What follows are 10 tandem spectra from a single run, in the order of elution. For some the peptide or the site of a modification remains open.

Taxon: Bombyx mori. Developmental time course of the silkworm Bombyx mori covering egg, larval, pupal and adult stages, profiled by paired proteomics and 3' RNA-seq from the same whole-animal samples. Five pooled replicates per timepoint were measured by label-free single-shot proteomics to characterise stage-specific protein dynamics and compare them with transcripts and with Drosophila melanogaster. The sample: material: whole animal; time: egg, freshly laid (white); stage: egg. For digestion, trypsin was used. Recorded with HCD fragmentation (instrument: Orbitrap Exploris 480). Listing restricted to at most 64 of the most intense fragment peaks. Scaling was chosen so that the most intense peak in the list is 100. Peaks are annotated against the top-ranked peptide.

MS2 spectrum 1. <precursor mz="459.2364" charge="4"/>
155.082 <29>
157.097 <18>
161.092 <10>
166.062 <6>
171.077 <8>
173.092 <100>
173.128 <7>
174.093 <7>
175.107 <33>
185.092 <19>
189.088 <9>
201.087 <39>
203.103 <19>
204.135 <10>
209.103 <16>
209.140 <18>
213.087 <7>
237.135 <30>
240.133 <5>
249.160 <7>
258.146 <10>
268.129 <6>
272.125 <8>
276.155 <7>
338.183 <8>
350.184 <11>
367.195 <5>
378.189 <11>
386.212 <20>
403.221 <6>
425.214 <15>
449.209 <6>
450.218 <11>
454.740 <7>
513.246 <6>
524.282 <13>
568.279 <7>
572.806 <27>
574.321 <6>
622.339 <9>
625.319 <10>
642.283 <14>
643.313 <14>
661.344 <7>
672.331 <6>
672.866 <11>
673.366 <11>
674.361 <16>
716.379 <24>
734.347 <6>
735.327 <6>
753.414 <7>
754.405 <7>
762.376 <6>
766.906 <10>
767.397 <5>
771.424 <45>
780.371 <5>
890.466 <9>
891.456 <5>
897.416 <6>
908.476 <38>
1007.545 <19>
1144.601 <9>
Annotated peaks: y2 +GK = 204.135, y3 +Y = 367.195, y5 +H[+57.0215]L = 674.361, y6 +P = 771.424, y6++ = 386.212, y7 +H = 908.476, y7++ = 454.740, y8 +V = 1007.545, y9 +H = 1144.601, y9++ = 572.806, y10++ +V = 622.339, y11++ +T = 672.866, y12++ +S = 716.379, y13++ +T = 766.906, b2 +AE = 201.087, y7-NH3 = 891.456, a2 = 173.092, internal-TS-CO = 161.092, internal-TS-H2O = 171.077, internal-TT-CO = 175.107, internal-TT-H2O = 185.092, internal-TS = 189.088, internal-TT = 203.103, internal-VH-CO = 209.140, internal-VH = 237.135, internal-TVH = 338.183, internal-STVH = 425.214, y11++ 13C = 673.366
Likeliest peptide: AETTSTVHVHPH[+57.0215]LYGK (70%)

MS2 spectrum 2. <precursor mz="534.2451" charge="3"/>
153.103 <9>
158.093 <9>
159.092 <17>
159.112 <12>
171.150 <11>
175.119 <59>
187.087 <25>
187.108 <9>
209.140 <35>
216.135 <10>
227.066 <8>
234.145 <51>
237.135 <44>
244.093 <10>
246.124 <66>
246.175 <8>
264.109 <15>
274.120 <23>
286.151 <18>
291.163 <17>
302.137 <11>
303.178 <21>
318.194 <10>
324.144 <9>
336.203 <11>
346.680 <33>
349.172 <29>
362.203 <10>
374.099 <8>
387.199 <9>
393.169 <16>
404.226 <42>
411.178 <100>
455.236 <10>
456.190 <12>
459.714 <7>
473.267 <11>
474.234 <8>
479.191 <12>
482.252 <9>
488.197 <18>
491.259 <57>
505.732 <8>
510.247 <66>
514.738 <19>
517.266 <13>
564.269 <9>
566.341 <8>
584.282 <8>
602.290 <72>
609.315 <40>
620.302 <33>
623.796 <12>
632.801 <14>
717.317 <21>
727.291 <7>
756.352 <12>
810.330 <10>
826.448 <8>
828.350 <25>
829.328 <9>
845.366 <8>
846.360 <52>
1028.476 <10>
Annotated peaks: y1 +R = 175.119, y2 +Q = 303.178, y3 +T = 404.226, y4 +S = 491.259, y5 +E[-18.0106] = 602.290, y6 +D = 717.317, b2 +SW = 274.120, b3 +H = 411.178, b4 +V = 510.247, b5 +V = 609.315, b6 +M[+15.9949] = 756.352, y1-NH3 = 158.093, y2-NH3 = 286.151, y3-NH3 = 387.199, y4-NH3 = 474.234, y5-H2O = 584.282, y7-NH3 = 828.350, y8-NH3++ = 488.197, b3-H2O = 393.169, a2 = 246.124, a4 = 482.252, internal-HV-CO = 209.140, internal-DE[-18.0106] = 227.066, internal-HV = 237.135, internal-QD = 244.093, internal-WH = 324.144, internal-HVV = 336.203, immonium W = 159.092
Likeliest peptide: SWHVVM[+15.9949]QDE[-18.0106]STQR (50%); SWHVVM[+15.9949]QD[-18.0106]ESTQR (40%)
Too few site-determining ions to place the modification firmly.

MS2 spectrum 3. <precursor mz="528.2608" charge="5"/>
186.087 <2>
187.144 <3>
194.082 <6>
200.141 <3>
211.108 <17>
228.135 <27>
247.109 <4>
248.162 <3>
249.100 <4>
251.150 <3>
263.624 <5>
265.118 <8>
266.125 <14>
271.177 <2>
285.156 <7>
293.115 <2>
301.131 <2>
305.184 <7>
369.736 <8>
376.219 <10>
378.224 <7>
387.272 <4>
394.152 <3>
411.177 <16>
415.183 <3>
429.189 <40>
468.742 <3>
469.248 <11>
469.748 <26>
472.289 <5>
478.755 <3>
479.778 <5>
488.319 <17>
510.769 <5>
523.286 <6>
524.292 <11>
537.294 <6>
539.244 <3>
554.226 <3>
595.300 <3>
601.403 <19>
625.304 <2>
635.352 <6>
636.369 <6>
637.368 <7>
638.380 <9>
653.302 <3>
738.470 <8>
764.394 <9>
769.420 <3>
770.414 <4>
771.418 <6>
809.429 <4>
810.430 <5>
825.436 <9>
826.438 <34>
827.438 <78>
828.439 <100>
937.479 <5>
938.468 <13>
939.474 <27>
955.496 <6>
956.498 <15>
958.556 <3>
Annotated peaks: y3 +VLR = 387.272, y4 +T = 488.319, y5 +L = 601.403, y6 +H = 738.470, y6++ = 369.736, y8 +GY = 958.556, y8++ = 479.778, y9++ +D = 537.294, b2 +HQ = 266.125, b3 +Y = 429.189, b4++ +P = 263.624, b5 +V = 625.304, b8++ +EEH[+57.0215] = 539.244, y2-NH3 = 271.177, b2-NH3 = 249.100, b3-H2O = 411.177, internal-EEH[+57.0215]T = 554.226
Likeliest peptide: HQYPVEEH[+57.0215]TVATDDGYHLTVLR (55%); HQYPVE[+57.0215]EHTVATDDGYHLTVLR (5%); HQYPVEE[+57.0215]HTVATDDGYHLTVLR (5%)
Too few site-determining ions to place the modification firmly.

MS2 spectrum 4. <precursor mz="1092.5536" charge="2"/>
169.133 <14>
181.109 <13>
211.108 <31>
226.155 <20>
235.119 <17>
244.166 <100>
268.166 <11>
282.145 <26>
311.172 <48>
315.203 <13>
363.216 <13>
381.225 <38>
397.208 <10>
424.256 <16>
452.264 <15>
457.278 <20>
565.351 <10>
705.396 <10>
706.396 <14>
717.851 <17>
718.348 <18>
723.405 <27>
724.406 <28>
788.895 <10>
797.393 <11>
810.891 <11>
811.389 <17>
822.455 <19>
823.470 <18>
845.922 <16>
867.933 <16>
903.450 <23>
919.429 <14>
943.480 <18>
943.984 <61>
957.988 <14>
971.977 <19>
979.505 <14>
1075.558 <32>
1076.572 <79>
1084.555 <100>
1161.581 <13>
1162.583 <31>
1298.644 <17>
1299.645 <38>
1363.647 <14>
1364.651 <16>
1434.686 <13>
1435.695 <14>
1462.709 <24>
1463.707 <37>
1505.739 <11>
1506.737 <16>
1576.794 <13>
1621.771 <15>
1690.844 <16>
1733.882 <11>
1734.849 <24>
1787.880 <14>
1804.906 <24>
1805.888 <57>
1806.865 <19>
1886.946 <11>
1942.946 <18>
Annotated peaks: y2 +PK = 244.166, y3 +H = 381.225, y4 +A = 452.264, y5 +L = 565.351, y7 +AW = 822.455, y10 +SHD = 1161.581, y11 +H = 1298.644, b4 = 397.208, b7 +VNL = 723.405, y2-H2O = 226.155, y3-H2O = 363.216, b2-H2O = 211.108, b3-H2O = 282.145, b7-H2O = 705.396, internal-APV = 268.166, internal-PVN = 311.172, internal-PVNL = 424.256
Likeliest peptide: [+42.0106]-VSAPVNLYHSHDAWLAHPK (80%)

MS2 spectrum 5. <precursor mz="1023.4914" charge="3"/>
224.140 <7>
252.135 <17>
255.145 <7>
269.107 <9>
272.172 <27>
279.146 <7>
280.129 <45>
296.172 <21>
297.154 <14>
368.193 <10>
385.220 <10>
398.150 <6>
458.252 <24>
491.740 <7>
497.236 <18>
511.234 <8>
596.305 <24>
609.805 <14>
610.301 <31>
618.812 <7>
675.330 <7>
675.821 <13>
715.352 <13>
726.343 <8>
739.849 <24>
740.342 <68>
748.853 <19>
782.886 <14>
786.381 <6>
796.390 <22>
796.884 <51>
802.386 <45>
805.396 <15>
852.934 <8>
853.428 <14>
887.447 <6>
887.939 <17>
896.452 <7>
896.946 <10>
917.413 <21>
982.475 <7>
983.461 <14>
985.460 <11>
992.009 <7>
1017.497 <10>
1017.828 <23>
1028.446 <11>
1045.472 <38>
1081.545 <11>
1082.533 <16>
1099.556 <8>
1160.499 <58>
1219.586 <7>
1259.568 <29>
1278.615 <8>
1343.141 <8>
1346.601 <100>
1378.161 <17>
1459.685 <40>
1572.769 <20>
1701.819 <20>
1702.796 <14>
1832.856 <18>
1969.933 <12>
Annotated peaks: y2 +PR = 272.172, y3 +W = 458.252, y6 +GAE = 715.352, y7 +S = 802.386, y8 +D = 917.413, y9 +Q = 1045.472, y10 +D = 1160.499, y11 +V = 1259.568, y12 +S = 1346.601, y13 +I = 1459.685, y14 +L = 1572.769, y15 +E = 1701.819, y16 +M = 1832.856, y17++ +H = 985.460, b3 +QK[+57.0215]A = 385.220, b9 = 1099.556, b10++ +H = 618.812, b12++ +ME = 748.853, b13++ +L = 805.396, y2-NH3 = 255.145, y9-NH3 = 1028.446, b2-H2O = 296.172, b2-NH3 = 297.154, b3-NH3 = 368.193, b4-NH3 = 497.236, b5-NH3 = 596.305, b8-H2O = 982.475, b8-NH3 = 983.461, b8-H2O++ = 491.740, b9-H2O = 1081.545, b9-NH3 = 1082.533, b10-NH3 = 1219.586, b10-H2O++ = 609.805, b10-NH3++ = 610.301, b11-H2O++ = 675.330, b11-NH3++ = 675.821, b12-H2O++ = 739.849, b12-NH3++ = 740.342, b13-H2O++ = 796.390, b13-NH3++ = 796.884, b14-H2O++ = 852.934, b14-NH3++ = 853.428, b15-H2O++ = 896.452, b15-NH3++ = 896.946, p-H2O+++ = 1017.497, internal-HM = 269.107, internal-HME = 398.150, internal-HMEL = 511.234, p-H2O+++ 13C = 1017.828
Likeliest peptide: QK[+57.0215]AEVYSHVHMELISVDQDSGAEWPR (70%)

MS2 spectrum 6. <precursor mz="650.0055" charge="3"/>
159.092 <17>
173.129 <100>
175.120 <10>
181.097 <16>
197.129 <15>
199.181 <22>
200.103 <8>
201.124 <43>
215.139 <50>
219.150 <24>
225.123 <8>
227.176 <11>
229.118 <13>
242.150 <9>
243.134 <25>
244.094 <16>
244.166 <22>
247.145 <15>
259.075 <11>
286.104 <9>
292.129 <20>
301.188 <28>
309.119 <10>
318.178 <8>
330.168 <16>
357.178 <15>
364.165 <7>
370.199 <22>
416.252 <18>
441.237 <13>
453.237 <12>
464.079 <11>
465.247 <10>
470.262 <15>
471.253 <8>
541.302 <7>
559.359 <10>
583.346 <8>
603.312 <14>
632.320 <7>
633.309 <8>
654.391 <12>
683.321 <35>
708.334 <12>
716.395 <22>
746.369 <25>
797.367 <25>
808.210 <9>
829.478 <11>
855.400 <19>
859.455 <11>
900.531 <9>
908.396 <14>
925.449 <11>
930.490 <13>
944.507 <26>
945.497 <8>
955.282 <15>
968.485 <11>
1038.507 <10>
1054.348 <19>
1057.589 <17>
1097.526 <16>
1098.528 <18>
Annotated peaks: y2 +PK = 244.166, y6 = 683.321, y7 +N = 797.367, y9 +LQ = 1038.507, b2 +IL = 227.176, b4 +QD = 470.262, b5 +I = 583.346, y8-NH3 = 908.396, b4-NH3 = 453.237, a2 = 199.181
Likeliest peptide: ILQDIAQQLQNPN[-17.0265]NMPK (35%); ILQDIAQQLQNPNN[-17.0265]MPK (35%)
Too few site-determining ions to place the modification firmly.

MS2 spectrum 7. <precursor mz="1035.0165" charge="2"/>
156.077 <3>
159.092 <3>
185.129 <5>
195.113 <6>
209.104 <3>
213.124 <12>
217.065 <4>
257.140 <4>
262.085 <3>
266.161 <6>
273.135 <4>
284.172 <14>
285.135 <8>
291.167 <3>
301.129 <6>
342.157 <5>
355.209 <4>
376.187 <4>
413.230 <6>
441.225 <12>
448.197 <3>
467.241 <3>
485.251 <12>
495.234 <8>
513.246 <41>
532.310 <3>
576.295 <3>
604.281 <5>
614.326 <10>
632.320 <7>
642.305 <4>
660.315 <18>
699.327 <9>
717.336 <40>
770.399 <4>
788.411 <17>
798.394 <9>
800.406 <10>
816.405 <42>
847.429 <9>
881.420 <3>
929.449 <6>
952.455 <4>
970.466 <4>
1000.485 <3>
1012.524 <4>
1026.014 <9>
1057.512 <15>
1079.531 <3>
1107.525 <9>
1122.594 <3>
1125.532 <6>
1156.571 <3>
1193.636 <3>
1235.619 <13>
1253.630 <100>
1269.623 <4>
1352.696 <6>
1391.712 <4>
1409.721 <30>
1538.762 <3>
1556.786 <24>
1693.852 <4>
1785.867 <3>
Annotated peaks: y2 +HK = 284.172, y3 +A = 355.209, y6 +TGT = 614.326, y7 +W = 800.406, y8 +E = 929.449, y9 +A = 1000.485, y10 +G = 1057.512, y11 +V = 1156.571, y12 +P = 1253.630, y13 +V = 1352.696, y14 +G = 1409.721, y15 +F = 1556.786, y16 +H = 1693.852, y16++ = 847.429, b2 +[+42.0106]-VA = 213.124, b3 +Y = 376.187, b4 +H = 513.246, b5 +F = 660.315, b6 +G = 717.336, b7 +V = 816.405, b9 +PV = 1012.524, b12 +GAE = 1269.623, b17 = 1785.867, y2-H2O = 266.161, y12-H2O = 1235.619, y14-H2O = 1391.712, b2-H2O = 195.113, b4-H2O = 495.234, b5-H2O = 642.305, b6-H2O = 699.327, b7-H2O = 798.394, a2 = 185.129, a4 = 485.251, a5 = 632.320, a7 = 788.411, p-H2O++ = 1026.014, internal-AH = 209.104, internal-HF-CO = 257.140, internal-YH-CO = 273.135, internal-HF = 285.135, internal-YH = 301.129, internal-HFG = 342.157, internal-HFGV = 441.225, internal-YHF = 448.197, immonium W = 159.092
Likeliest peptide: [+42.0106]-VAYHFGVPVGAEWTGTAHK (90%)
Bonds covered: 14 of 18
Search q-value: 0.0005

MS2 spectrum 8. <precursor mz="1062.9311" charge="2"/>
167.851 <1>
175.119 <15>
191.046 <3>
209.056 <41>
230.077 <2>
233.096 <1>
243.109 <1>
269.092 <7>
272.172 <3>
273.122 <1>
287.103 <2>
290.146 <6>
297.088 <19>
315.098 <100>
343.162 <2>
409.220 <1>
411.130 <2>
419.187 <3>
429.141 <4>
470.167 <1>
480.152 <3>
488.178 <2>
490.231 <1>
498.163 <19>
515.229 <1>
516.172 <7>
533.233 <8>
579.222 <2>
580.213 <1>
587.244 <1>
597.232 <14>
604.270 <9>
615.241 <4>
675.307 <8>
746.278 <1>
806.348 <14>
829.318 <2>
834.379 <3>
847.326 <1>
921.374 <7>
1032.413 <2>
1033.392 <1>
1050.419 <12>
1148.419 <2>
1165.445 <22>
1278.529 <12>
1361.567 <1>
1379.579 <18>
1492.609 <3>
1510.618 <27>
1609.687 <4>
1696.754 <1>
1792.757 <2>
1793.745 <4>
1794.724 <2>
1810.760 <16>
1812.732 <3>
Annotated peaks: y1 +R = 175.119, y2 +D = 290.146, y3 +E = 419.187, y4 +N = 533.233, y5 +A = 604.270, y6 +A = 675.307, y7 +M = 806.348, y8 +D = 921.374, y9 +E = 1050.419, y10 +D = 1165.445, y11 +L = 1278.529, y12 +T = 1379.579, y13 +M = 1510.618, y14 +V = 1609.687, y16 +NS = 1810.760, b2 +E[+21.9819]Y = 315.098, b3 +N = 429.141, b4 +S = 516.172, b5 +V = 615.241, b6 +M = 746.278, b7 +T = 847.326, y2-NH3 = 273.122, y5-NH3 = 587.244, y9-H2O = 1032.413, y9-NH3 = 1033.392, y10-NH3 = 1148.419, y12-H2O = 1361.567, y13-H2O = 1492.609, y16-H2O = 1792.757, y16-NH3 = 1793.745, b2-H2O = 297.088, b3-H2O = 411.130, b4-H2O = 498.163, b5-H2O = 597.232, b7-H2O = 829.318, a2 = 287.103, a4 = 488.178, internal-MT = 233.096
Likeliest peptide: EYNSVMTLDEDMAANEDR plus a sodium ion in place of a proton (+21.982 Da), site not determined (90%)

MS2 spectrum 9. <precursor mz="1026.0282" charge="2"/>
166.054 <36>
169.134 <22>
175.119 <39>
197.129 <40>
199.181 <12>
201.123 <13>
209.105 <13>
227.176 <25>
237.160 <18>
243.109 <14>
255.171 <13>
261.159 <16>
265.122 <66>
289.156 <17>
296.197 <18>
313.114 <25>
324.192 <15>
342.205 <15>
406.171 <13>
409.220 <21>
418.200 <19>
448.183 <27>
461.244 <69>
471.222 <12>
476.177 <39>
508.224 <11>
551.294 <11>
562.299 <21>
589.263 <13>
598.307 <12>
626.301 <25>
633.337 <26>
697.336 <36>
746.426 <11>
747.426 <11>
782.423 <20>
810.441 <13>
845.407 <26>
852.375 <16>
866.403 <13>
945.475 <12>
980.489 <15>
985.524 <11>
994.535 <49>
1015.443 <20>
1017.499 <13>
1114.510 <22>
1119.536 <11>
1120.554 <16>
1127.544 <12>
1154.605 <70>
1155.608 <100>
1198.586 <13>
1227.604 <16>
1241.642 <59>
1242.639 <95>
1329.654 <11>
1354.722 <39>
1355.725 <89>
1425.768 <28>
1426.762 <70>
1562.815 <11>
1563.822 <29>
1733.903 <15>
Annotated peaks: y1 +R = 175.119, y4 +NYV = 551.294, y6 +YM = 845.407, y9 +PIV = 1154.605, y10 +S = 1241.642, y11 +L = 1354.722, y12 +A = 1425.768, y13 +H = 1562.815, b2 +[+42.0106]-IV = 255.171, b3 +S = 342.205, b5 +M[+15.9949]H = 626.301, b6 +A = 697.336, b2-H2O = 237.160, b3-H2O = 324.192, b4-H2O = 471.222, b5-CH4SO = 562.299, b6-CH4SO = 633.337, b7-CH4SO = 746.426, a2 = 227.176, a5 = 598.307, internal-HALS = 409.220, internal-VYMN = 508.224, y9 13C = 1155.608
Likeliest peptide: [+42.0106]-IVSM[+15.9949]HALSPIVYMNYVR (85%)
Bonds covered: 10 of 16
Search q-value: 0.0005

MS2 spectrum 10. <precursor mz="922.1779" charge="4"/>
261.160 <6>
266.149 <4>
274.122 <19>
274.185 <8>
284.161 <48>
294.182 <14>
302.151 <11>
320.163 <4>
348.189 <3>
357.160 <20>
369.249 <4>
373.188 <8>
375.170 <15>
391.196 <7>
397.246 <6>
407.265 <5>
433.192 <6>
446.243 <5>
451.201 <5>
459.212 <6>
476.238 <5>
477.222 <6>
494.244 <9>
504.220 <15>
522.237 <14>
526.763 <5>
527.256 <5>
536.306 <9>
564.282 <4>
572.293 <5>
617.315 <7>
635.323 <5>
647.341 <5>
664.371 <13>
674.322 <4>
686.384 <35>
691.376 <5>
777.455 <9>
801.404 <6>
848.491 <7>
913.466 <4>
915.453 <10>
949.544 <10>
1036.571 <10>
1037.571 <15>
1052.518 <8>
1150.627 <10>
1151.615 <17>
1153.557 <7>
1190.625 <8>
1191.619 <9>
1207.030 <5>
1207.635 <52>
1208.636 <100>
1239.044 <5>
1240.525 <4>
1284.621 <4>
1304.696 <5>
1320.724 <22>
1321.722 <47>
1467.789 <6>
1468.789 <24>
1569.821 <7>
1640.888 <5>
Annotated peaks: y2 +VR = 274.185, y6 = 686.384, y7 +D = 801.404, y8 +N = 915.453, y9 +H = 1052.518, y9++ = 526.763, y10 +T = 1153.557, y11 +M = 1284.621, y22++ = 1239.044, b3 +[+42.0106]-VAA = 284.161, b4 +I = 397.246, y5-NH3 = 572.293, y22-CH4SO++ = 1207.030, b3-H2O = 266.149, a4 = 369.249
Likeliest peptide: [+42.0106]-VAAIQSIFISHPTGEMMQAM[+15.9949]AEMTHNDPSVEVR (20%); [+42.0106]-VAAIQSIFISHPTGEMM[+15.9949]QAMAEMTHNDPSVEVR (10%); [+42.0106]-VAAIQSIFISHPTGEM[+15.9949]MQAMAEMTHNDPSVEVR (10%)
Too few site-determining ions to place the modification firmly.